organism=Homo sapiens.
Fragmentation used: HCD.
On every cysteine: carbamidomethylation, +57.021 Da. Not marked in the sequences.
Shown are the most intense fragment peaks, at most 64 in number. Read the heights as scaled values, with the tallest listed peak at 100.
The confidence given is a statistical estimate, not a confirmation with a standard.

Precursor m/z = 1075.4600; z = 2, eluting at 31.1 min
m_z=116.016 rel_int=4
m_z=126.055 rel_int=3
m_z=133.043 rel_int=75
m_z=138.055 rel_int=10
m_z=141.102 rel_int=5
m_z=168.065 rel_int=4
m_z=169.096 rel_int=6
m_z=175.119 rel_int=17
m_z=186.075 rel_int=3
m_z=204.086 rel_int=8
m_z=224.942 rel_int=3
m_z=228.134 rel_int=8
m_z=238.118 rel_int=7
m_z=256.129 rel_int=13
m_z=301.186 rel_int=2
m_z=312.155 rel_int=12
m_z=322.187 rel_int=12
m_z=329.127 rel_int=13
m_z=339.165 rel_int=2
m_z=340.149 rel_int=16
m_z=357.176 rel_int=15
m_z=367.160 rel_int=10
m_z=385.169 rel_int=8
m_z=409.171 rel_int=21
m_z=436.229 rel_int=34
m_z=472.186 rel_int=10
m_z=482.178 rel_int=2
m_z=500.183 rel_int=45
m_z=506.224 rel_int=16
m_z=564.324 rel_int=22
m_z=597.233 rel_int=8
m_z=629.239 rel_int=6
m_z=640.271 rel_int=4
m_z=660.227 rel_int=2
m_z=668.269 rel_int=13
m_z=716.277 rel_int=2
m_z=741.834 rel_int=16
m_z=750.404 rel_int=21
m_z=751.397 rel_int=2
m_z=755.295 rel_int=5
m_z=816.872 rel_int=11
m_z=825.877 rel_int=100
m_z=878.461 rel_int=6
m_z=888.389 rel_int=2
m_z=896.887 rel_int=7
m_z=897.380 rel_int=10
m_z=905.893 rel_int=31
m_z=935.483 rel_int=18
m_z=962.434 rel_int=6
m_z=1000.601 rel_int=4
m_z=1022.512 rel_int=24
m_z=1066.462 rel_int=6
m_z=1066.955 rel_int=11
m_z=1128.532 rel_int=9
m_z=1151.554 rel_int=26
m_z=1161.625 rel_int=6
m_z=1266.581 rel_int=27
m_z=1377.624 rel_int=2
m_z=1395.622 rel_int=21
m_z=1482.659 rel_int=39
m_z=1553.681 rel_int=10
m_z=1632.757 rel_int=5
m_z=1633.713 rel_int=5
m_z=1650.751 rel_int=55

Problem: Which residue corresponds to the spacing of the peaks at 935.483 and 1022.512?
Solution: Observed difference: 87.029. Matching residue: serine (S). Residue mass: 87.032.

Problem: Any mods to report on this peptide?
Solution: Yes, specifically cyclisation to pyroglutamate on the N-terminus.

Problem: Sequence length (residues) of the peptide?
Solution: Peptide length = 18 residues.

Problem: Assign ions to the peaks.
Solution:
m/z 175.119: y1 +R
m/z 322.187: y2 +F
m/z 436.229: y3 +N
m/z 564.324: y4 +K
m/z 750.404: y5 +W
m/z 878.461: y6 +Q
m/z 935.483: y7 +G
m/z 1022.512: y8 +S
m/z 1151.554: y9 +E
m/z 1266.581: y10 +D
m/z 1395.622: y11 +E
m/z 1482.659: y12 +S
m/z 741.834: y12^2
m/z 1553.681: y13 +A
m/z 1650.751: y14 +P
m/z 825.877: y14^2
m/z 905.893: y15^2 +C
m/z 962.434: y16^2 +I
m/z 340.149: b3 +[-17.0265]-QDI
m/z 500.183: b4 +C
m/z 597.233: b5 +P
m/z 668.269: b6 +A
m/z 755.295: b7 +S
m/z 1377.624: y11-18
m/z 1633.713: y14-17
m/z 816.872: y14-18^2
m/z 896.887: y15-18^2
m/z 897.380: y15-17^2
m/z 312.155: a3
m/z 472.186: a4
m/z 640.271: a6
m/z 1066.462: precursor-18^2
m/z 1066.955: precursor-17^2
m/z 141.102: PA-28 internal
m/z 169.096: PA internal
m/z 238.118: PAS-18 internal
m/z 256.129: PAS internal
m/z 329.127: CPA internal
m/z 385.169: PASE internal
m/z 629.239: PASEDE internal
m/z 133.043: C(cam) immonium

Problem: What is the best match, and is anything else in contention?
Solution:
1. [-17.0265]-QDICPASEDESGQWKNFR	highly likely, 90%